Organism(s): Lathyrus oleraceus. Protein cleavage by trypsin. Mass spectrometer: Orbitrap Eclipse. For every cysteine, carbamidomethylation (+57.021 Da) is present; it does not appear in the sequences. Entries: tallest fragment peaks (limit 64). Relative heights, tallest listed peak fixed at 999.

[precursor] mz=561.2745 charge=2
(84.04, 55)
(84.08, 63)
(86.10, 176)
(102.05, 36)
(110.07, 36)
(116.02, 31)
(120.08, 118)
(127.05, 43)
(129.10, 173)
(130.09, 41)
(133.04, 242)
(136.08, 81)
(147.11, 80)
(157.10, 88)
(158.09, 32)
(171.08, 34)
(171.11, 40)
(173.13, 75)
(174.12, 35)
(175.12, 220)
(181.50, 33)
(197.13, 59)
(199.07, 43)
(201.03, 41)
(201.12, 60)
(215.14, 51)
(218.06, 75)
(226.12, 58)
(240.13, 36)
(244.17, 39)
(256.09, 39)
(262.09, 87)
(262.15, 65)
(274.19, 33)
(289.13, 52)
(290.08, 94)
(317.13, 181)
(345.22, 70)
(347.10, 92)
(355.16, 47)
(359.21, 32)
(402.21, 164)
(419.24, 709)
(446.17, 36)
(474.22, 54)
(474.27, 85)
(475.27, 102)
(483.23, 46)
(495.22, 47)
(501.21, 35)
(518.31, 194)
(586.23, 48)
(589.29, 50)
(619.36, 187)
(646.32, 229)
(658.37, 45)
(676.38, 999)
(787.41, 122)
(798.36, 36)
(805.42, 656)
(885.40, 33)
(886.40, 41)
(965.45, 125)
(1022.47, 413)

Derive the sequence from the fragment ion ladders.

Converting the precursor at m/z 561.2745 (2+) to neutral mass gives 1120.534 Da.

y series, read from the C-terminus, starting from water plus a proton (19.018):
y1 175.12: +156.10 = R
y3 419.24: +244.12 = a gap, perhaps F + P, or L/I + M
y4 518.31: +99.07 = V
y5 619.36: +101.05 = T
y6 676.38: +57.02 = G
y7 805.42: +129.04 = E
y8 965.45: +160.03 = C(+57.02)
y9 1022.47: +57.02 = G
MH+ - last y ion: 99.07 = V

For the b series, read from the N-terminus and start from a proton (1.007):
b(n) 157.10: +156.09 = a gap, perhaps R, or G + V
b(n) 317.13: +160.03 = C(+57.02)
b(n) 446.17: +129.04 = E

So far the sequence reads VGCEGTV{244.12}R, with masses in place of the unread parts.

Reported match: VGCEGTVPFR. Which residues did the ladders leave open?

244.12 Da is PF, whose residues add up to 244.121.
Total: 1120.534 Da calculated, 1120.534 Da from the precursor.

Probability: 0.99
Peak labels: 84.04 = imm E-H2O, 102.05 = imm E, 120.08 = imm F, 129.10 = a2, 133.04 = imm C(cam), 157.10 = b2, 158.09 = y1-NH3, 173.13 = internal TV-CO, 175.12 = y1, 197.13 = internal VP, 201.12 = internal TV, 218.06 = internal GC, 262.09 = internal CE-CO, 289.13 = a3, 290.08 = internal CE, 317.13 = b3, 347.10 = internal GCE, 402.21 = y3-NH3, 419.24 = y3, 446.17 = b4, 483.23 = y8++, 518.31 = y4, 586.23 = b6-H2O, 619.36 = y5, 658.37 = y6-H2O, 676.38 = y6, 787.41 = y7-H2O, 805.42 = y7, 965.45 = y8, 1022.47 = y9